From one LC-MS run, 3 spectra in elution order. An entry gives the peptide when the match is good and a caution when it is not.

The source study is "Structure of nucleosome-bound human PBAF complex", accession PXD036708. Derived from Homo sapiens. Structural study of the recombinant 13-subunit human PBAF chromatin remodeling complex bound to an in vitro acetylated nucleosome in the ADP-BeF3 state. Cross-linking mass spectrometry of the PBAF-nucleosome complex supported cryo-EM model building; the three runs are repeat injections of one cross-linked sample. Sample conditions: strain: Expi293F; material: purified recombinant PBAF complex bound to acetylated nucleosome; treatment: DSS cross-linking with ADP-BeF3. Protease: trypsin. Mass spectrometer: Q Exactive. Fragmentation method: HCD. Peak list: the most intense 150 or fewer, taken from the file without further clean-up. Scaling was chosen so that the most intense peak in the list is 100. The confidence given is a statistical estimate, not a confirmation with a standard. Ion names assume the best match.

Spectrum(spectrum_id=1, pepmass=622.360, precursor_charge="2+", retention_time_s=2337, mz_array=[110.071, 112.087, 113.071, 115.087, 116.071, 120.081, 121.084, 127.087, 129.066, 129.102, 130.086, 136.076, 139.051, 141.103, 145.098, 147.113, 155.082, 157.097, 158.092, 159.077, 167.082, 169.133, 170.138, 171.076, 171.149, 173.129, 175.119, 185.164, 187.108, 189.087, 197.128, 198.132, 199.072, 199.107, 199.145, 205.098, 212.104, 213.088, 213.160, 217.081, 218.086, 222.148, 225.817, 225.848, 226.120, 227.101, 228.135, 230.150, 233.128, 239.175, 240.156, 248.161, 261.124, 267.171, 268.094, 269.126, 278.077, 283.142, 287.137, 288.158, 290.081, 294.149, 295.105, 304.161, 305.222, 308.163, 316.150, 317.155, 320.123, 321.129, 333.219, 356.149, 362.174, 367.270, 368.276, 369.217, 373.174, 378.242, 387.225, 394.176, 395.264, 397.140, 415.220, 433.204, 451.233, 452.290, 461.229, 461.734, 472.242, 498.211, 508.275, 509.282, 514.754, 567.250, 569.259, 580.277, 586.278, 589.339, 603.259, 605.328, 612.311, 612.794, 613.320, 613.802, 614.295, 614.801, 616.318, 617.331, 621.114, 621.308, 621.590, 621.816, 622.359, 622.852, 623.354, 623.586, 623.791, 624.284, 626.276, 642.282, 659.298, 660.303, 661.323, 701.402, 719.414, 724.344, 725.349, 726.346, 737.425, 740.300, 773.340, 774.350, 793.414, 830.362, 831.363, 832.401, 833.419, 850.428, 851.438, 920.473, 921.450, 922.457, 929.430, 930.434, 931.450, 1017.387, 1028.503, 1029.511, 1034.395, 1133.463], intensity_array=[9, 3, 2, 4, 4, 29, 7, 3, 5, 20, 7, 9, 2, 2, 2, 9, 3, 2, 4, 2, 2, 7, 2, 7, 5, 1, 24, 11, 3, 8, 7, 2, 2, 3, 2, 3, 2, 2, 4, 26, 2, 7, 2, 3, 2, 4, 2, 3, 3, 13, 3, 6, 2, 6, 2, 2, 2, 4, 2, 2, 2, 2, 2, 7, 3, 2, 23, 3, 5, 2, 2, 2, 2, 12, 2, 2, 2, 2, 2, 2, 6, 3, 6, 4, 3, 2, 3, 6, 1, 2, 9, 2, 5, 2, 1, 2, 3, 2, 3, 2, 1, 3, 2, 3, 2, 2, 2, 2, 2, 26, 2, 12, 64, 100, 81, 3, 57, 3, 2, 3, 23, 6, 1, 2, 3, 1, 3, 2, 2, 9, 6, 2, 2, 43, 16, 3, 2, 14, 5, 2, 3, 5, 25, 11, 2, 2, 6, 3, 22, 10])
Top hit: no reliable match

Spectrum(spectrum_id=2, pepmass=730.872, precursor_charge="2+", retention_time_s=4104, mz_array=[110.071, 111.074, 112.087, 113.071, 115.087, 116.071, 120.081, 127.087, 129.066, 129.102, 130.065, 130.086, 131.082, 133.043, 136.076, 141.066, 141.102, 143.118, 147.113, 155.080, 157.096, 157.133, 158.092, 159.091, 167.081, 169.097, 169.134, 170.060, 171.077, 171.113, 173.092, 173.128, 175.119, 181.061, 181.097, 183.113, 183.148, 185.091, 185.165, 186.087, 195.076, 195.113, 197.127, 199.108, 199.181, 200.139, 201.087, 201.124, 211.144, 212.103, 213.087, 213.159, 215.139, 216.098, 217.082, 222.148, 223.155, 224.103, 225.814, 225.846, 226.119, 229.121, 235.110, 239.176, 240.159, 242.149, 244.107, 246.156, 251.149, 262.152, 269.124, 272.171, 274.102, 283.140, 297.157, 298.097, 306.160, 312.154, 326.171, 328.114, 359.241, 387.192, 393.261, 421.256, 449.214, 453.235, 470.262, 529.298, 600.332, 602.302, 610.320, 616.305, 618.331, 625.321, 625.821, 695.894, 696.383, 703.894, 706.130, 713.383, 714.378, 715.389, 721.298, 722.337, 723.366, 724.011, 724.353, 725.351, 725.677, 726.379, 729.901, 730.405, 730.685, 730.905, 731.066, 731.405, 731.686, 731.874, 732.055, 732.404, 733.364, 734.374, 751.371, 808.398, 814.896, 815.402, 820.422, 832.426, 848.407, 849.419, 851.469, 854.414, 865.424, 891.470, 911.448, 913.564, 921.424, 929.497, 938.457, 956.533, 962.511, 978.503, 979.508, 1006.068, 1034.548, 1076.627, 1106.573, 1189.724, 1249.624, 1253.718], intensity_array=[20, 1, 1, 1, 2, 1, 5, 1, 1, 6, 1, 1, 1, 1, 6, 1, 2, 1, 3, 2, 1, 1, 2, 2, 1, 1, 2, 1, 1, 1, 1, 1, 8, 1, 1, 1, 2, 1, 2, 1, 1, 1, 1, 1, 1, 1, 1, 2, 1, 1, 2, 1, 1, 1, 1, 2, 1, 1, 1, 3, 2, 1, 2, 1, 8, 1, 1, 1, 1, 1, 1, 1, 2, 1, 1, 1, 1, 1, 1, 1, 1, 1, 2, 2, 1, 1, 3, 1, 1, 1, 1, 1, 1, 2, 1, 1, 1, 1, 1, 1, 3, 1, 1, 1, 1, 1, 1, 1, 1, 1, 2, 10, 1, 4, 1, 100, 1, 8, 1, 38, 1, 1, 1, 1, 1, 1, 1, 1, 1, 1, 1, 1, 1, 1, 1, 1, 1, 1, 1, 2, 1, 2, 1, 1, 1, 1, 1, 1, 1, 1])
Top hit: no peptide assigned

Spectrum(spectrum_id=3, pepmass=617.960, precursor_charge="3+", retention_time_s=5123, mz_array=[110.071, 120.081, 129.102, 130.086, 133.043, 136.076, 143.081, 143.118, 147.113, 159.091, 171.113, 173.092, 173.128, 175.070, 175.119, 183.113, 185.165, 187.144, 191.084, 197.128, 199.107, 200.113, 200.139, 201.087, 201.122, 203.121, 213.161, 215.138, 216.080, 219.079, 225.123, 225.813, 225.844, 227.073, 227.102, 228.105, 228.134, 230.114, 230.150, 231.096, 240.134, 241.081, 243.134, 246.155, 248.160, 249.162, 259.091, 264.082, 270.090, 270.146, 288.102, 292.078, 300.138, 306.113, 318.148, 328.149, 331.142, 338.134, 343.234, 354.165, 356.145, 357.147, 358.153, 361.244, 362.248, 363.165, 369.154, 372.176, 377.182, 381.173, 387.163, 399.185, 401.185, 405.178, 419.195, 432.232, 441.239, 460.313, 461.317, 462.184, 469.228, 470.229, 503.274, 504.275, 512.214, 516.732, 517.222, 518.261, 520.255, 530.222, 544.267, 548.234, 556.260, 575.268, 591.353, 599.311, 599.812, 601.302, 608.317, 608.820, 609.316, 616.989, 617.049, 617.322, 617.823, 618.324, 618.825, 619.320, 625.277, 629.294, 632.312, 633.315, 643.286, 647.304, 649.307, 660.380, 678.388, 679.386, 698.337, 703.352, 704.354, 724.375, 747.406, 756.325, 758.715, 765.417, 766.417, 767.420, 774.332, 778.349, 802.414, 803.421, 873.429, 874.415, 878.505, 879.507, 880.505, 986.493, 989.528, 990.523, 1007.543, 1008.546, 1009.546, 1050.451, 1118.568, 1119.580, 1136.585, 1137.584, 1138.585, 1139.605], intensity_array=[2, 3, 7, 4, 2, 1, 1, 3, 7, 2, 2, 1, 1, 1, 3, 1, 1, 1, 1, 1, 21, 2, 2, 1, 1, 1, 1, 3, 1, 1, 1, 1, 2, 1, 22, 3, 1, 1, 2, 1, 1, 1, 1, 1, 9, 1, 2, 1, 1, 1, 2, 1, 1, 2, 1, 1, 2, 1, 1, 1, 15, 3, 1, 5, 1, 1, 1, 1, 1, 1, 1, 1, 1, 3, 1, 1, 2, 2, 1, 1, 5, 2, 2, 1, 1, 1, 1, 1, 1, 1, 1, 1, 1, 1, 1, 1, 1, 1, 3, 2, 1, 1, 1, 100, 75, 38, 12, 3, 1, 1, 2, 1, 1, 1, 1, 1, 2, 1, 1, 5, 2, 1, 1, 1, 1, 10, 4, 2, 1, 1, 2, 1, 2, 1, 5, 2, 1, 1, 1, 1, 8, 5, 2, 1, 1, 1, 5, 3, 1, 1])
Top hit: no confident match